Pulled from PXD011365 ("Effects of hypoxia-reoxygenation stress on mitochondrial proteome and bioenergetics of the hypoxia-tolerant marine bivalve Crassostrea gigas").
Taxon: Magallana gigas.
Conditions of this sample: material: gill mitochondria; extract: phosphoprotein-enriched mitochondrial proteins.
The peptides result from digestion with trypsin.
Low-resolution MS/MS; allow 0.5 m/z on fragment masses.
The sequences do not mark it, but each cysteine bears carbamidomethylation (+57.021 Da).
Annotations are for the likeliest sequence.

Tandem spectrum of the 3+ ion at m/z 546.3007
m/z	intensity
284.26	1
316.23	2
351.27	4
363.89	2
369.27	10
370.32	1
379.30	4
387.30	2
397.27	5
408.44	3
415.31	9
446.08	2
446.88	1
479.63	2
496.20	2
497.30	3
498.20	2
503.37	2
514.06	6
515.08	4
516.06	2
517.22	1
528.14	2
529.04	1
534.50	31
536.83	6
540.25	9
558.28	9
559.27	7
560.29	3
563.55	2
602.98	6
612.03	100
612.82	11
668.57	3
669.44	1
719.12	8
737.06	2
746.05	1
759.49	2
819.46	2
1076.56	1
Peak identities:
y6(2+) 363.89
y9(2+) +GKD 514.06
y11(2+) +PV 612.03
y11(3+) 408.44
y13(2+) +TI 719.12
b4 415.31
y11-18(2+) 602.98
b4-18 397.27
parent-18(3+) 540.25
Assignment: EATIPVGKDHTEVIK
Match probability: 99%
Modified residues: none
Formula: C72H121N19O24
Mass error: -1.8 ppm
Bonds covered: 4 of 14
Order not fixed by the main ion series: E1-A2, T3-I4, P5-V6, G7-D9, H10-K15